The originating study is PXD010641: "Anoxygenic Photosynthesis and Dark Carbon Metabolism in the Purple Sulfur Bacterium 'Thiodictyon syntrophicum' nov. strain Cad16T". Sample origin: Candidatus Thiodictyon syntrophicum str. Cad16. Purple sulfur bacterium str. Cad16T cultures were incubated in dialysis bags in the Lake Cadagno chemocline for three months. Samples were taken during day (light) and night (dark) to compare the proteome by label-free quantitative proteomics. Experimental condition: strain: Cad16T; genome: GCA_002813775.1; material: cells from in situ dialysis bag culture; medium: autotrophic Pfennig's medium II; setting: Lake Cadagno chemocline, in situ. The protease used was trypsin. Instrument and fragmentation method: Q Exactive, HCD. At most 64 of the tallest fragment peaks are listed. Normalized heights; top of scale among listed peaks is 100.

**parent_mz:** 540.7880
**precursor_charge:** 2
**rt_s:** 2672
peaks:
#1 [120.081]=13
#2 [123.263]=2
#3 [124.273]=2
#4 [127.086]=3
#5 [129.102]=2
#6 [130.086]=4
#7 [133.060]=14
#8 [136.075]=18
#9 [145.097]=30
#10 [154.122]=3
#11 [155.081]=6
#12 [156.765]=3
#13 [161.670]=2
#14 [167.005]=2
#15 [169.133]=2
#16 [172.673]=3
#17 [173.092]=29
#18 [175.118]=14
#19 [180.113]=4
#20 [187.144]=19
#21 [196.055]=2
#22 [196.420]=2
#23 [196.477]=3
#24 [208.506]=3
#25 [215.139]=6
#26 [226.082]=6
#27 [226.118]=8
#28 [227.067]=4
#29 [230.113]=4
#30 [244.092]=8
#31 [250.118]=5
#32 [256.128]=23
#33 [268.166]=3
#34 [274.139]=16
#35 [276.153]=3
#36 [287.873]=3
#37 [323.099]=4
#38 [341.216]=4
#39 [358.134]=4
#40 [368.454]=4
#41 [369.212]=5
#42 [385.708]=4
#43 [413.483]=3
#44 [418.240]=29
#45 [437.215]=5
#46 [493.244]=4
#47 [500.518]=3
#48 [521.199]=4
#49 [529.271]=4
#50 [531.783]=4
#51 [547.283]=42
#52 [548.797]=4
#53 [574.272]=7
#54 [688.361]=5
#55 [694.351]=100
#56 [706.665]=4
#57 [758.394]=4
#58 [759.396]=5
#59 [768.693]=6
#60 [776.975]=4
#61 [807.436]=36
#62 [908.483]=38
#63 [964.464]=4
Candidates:
1. TATLFEAATR: 0.99
Elemental formula: C47H77N13O16 | Monoisotopic mass: 1079.5611 Da | Mass error: +0.3 ppm | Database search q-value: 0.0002 | Neutral mass: 1079.561 Da
Labelled peaks: 120.081 is imm(F), 145.097 is a2, 155.081 is b2-H2O, 173.092 is b2, 175.118 is y1, 187.144 is int TL-CO, 215.139 is int TL, 256.128 is b3-H2O, 274.139 is b3, 369.212 is b4-H2O, 418.240 is y4, 529.271 is y5-H2O, 531.783 is p-H2O(2+), 547.283 is y5, 694.351 is y6, 807.436 is y7, 908.483 is y8